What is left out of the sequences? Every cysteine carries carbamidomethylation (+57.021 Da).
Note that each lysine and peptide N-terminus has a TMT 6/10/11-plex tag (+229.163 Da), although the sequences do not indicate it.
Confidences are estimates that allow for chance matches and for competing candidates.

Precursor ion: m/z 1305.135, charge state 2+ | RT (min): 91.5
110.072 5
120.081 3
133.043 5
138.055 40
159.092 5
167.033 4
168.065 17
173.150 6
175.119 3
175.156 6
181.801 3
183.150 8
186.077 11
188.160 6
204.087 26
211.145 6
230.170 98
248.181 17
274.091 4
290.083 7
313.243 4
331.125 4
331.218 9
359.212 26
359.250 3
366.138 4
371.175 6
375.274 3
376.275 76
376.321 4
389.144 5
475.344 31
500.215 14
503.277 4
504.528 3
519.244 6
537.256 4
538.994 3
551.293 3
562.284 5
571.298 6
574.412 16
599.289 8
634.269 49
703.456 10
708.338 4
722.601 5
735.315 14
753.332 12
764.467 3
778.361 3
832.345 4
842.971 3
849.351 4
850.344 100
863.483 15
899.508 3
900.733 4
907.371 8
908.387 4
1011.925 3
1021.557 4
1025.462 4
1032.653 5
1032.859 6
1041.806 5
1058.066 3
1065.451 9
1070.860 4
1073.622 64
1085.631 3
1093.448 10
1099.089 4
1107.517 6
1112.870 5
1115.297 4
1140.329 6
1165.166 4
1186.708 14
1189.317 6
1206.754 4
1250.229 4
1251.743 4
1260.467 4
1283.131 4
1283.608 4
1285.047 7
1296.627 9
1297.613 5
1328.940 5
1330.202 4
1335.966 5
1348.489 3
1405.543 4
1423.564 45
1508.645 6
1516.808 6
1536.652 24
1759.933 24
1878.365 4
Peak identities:
y1 +K: 376.275
y2 +V: 475.344
y3 +V: 574.412
y4 +E: 703.456
y5 +C: 863.483
y7 +PI: 1073.622
y8 +I: 1186.708
y13: 1759.933
b1 +E: 359.212
b2 +C: 519.244
b3 +D: 634.269
b4 +T: 735.315
b5 +N(deam): 850.344
b6 +G: 907.371
b7 +W: 1093.448
b10 +TND: 1423.564
b11 +I: 1536.652
y1-NH3: 359.250
b10-H2O: 1405.543
a1: 331.218
a7: 1065.451
a11: 1508.645
prec-NH3++: 1296.627
int. IP-CO: 183.150
int. IP: 211.145
int. CE: 290.083
int. TND: 331.125
int. PIC: 371.175
int. PICE: 500.215
int. PICEV: 599.289
immonium C(cam): 133.043
immonium W: 159.092
tag ion: 230.170
Rank 1: ECDTN(deam)GWTNDIPICEVVK (confidence 99%)
Modified residues: deamidation on N5
Theoretical neutral mass: 2608.2555 Da
Intensity explained: 66%
Cleavages seen: 14 of 17
Protein: Complement factor H (CFH, Q28085)
Measured neutral mass: 2608.255 Da

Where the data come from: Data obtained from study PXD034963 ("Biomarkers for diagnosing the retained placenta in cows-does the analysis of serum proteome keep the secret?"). Species: Bos taurus. Proteins were digested with trypsin. The instrument used was Q Exactive.